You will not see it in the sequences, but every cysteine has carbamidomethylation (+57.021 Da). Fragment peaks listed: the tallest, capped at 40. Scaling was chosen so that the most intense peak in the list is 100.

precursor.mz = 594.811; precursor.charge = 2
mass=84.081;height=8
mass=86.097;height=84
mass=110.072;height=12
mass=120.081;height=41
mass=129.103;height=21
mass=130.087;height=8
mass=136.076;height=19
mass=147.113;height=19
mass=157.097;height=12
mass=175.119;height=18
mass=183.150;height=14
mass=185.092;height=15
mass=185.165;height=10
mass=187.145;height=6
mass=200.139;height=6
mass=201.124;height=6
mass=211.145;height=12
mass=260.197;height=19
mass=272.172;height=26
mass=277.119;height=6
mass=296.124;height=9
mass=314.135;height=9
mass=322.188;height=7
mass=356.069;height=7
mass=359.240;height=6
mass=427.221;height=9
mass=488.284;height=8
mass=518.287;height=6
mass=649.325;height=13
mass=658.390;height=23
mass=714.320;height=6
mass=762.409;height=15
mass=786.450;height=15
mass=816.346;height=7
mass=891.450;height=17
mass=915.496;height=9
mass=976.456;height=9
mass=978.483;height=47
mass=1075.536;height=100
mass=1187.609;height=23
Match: IPSELMEEIK (prob. 99%)
Modified residues: none
Molecular formula: C52H89N11O18S
Calculated monoisotopic mass: 1187.6108 Da
Matched intensity: 62%
Bonds covered: 8 of 9
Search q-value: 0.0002
Protein match: Uncharacterized protein (SMACR_12071, A0A8S8ZY69)
Location: 686-695
Measured neutral mass: 1187.607 Da
Stretches of unproven order: none
Peak assignments: 84.08 is immonium K-NH3, 86.10 is immonium L/I, 129.10 is y1-H2O, 130.09 is y1-NH3, 147.11 is y1, 157.10 is int PS-CO, 183.15 is a2, 185.09 is int PS, 211.15 is b2, 260.20 is y2, 296.12 is int PSE-H2O, 314.14 is int PSE, 427.22 is b4, 518.29 is y4, 649.33 is y5, 762.41 is y6, 891.45 is y7, 978.48 is y8, 1075.54 is y9

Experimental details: Sample origin: Sordaria macrospora. Sample details: material: mycelium; medium: Sordaria Westergaard's medium with 50 nM biotin and 40 mg/L arginine; time: 4 days growth; treatment: biotin boost 10 µM, 30 min; extract: biotin affinity purification (Strep-Tactin). The proteins had been digested by trypsin. Instrument = Q Exactive HF. Fragment peaks have been charge-reduced to 1+ wherever their charge could be determined.